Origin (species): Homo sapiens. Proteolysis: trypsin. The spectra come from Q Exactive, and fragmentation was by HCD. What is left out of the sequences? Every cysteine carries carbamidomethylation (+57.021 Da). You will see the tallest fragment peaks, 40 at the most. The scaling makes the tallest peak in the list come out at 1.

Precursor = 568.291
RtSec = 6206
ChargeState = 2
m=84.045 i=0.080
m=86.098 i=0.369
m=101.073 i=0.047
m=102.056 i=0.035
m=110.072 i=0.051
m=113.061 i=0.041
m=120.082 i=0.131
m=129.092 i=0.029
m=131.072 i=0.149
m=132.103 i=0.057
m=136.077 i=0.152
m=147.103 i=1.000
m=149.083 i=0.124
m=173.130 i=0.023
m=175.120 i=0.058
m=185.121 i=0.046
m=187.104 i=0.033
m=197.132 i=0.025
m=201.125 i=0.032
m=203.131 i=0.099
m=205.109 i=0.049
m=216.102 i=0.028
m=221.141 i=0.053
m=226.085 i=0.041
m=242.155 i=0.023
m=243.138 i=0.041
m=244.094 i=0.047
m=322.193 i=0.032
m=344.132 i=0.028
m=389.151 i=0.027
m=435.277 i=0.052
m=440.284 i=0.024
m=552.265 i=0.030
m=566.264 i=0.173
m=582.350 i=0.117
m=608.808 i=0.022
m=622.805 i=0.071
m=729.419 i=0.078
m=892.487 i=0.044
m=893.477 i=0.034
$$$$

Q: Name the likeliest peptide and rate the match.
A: ENYFFIFR [firm]

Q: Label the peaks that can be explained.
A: imm. E-H2O at 84.045, imm. L/I at 86.098, a1+ at 102.056, imm. F at 120.082, imm. Y at 136.077, y1+ at 175.120, a2+ at 216.102, b2-H2O+ at 226.085, b2+ at 244.094, y2+ at 322.193, b3-H2O+ at 389.151, y3+ at 435.277, y4+ at 582.350, y5+ at 729.419, y6+ at 892.487

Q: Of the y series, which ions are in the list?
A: y1, y2, y3, y4, y5 and y6.

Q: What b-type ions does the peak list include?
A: b2.